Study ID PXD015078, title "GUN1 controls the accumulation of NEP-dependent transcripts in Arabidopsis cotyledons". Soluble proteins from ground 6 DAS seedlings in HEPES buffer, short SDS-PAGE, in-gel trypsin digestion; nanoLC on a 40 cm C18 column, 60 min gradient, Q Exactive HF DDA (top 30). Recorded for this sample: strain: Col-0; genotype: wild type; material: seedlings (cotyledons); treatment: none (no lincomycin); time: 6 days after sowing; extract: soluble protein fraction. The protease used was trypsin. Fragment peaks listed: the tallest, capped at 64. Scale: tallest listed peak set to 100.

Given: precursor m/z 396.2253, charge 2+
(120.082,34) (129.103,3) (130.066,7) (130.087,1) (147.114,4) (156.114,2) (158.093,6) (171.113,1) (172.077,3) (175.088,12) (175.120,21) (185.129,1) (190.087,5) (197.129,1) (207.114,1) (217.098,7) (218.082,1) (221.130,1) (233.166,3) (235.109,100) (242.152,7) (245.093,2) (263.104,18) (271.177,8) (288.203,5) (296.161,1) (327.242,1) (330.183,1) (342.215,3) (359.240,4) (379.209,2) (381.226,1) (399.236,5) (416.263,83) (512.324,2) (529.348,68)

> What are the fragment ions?
175.12 y1
288.20 y2
359.24 y3
416.26 y4
529.35 y5
263.10 b2
158.09 y1-NH3
271.18 y2-NH3
342.22 y3-NH3
399.24 y4-NH3
512.32 y5-NH3
245.09 b2-H2O
235.11 a2
171.11 int(IG)
185.13 int(AL)
242.15 int(IGA)
120.08 imm F

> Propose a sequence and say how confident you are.
DFIGALR
Confidence: confident
Other contenders: none close

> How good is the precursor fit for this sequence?
Error +2.9 ppm vs. calculated m/z 396.2241.

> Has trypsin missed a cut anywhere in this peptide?
Missed cleavages: none.

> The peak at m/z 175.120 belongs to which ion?
At m/z 175.120: y1, corresponding to the last residue (R), charge 1+.

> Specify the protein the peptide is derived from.
indole-3-glycerol-phosphate synthase (AT9943_LOCUS21613, A0A7G2FGM4), residues 248 to 254 (not unique: other genes encoding it, 1).